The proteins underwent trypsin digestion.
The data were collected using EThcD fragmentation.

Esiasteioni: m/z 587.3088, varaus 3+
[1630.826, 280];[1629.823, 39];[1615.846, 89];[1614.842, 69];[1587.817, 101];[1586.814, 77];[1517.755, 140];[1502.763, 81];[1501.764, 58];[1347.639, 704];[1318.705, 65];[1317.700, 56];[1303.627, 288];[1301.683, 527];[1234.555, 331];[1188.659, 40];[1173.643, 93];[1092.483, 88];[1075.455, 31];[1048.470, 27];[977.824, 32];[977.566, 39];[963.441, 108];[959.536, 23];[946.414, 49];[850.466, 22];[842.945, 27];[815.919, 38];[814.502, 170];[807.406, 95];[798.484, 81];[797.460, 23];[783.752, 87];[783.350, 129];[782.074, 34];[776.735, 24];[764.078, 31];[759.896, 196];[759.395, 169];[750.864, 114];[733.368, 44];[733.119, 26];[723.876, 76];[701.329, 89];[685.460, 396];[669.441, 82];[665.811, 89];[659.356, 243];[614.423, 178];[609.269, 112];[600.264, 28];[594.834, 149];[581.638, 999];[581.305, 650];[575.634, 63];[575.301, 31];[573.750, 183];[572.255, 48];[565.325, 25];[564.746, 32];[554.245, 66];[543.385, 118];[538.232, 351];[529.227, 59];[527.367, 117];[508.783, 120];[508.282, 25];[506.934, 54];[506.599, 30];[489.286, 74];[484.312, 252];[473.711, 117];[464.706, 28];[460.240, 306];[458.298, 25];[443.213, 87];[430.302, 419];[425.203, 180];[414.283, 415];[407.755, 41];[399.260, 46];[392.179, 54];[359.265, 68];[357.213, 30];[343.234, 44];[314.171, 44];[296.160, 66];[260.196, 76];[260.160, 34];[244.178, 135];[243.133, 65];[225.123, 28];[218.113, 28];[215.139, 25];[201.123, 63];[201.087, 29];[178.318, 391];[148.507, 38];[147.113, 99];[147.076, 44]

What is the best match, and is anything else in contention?
EIAEEPNYEAALAVLK
Est. probability: 99%

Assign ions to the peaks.
precursor-NH3+++: 581.638
c12+: 1347.639
precursor-H2O+++: 581.305
z12+: 1301.683
y4+: 430.302
z4+: 414.283
y7+: 685.460
c11+: 1234.555
c4+: 460.240
c15+: 1630.826
y12++: 659.356
y14++ isotope: 759.896
b4-H2O+: 425.203
y6+: 614.423
y8+: 814.502
y14++: 759.395
y11++: 594.834
z2+: 244.178
b7+: 783.350
y5+: 543.385
z5+: 527.367
c8+: 963.441
y1+: 147.113
z11+H+: 1173.643
z15+H+: 1615.846
c9+: 1092.483
b4+: 443.213
z7+: 669.441
z8+: 798.484
z14+H+: 1502.763
y2+: 260.196
y13++: 723.876
y9++: 489.286
z15+: 1614.842
y3+: 359.265
b5-H2O+: 554.245
b3-H2O+: 296.160
y12+ isotope: 1318.705
b2+: 243.133
z14+: 1501.764
y12+: 1317.700
y14+++ isotope: 506.934
b8+: 946.414
b5+: 572.255
b3+: 314.171
y7++: 343.234
c1+: 147.076
y8++: 407.755
y11+: 1188.659
y9+: 977.566
c15-H+: 1629.823
c2+: 260.160
b9+: 1075.455
y14+++: 506.599
internal AE: 201.087
b2-H2O+: 225.123
a2+: 215.139